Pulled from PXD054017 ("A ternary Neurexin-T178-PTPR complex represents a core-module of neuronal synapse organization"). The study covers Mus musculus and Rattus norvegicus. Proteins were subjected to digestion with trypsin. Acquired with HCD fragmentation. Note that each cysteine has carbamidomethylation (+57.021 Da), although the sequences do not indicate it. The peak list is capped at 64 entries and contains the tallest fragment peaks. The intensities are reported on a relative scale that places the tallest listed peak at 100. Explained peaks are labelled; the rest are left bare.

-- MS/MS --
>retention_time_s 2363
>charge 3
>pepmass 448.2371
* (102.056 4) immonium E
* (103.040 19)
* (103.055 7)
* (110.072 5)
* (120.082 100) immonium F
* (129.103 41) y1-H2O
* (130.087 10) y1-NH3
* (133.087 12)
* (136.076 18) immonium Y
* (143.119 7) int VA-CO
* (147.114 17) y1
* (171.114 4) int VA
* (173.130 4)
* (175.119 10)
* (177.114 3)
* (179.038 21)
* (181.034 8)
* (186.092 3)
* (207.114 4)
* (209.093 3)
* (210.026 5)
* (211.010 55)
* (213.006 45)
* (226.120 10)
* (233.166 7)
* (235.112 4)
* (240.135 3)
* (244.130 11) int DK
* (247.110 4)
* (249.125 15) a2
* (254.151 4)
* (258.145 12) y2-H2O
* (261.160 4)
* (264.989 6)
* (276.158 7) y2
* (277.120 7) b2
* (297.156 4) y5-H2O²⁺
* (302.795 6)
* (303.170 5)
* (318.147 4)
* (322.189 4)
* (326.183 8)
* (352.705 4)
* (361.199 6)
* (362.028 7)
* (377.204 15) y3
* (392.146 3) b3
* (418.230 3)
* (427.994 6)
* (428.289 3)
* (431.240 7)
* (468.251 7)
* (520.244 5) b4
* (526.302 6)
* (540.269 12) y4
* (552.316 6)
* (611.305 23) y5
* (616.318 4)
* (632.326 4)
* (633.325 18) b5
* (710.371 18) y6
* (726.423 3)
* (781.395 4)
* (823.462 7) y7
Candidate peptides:
1) FEDKIVAYTEK (near certain, 99%)
Formula: C62H95N13O20 | Monoisotopic mass: 1341.6816 Da | Bonds covered: 9 of 10 | Protein's organism: Rattus norvegicus | Measured neutral mass: 1341.689 Da